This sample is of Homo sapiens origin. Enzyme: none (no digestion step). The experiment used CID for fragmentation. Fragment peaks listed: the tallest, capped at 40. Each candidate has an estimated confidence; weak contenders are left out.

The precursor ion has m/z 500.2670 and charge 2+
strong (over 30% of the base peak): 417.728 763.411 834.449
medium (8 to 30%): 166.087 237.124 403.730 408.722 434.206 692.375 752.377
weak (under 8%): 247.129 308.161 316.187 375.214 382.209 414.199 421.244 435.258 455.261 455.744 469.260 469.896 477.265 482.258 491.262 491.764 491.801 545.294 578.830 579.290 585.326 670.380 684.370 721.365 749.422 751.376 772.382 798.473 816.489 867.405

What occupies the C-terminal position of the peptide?
Phenylalanine (F)

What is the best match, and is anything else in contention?
- ARTSYLAAF	secure, 99%

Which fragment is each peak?
166.087 -> y1, 237.124 -> y2, 308.161 -> y3, 382.209 -> b7++, 408.722 -> b8-H2O++, 417.728 -> b8++, 421.244 -> y4, 455.744 -> y8-H2O++, 491.262 -> p-H2O++, 579.290 -> b5, 692.375 -> b6, 763.411 -> b7, 772.382 -> y7, 834.449 -> b8

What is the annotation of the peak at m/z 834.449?
Ion: b8. m/z: 834.449. Corresponds to the first 8 residues (ARTSYLAA), charge 1+.

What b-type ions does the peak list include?
b5, b6, b7 and b8.

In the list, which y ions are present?
y1, y2, y3, y4 and y7.

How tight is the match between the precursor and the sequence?
That is an error of +0.9 ppm, since the calculated m/z is 500.2665.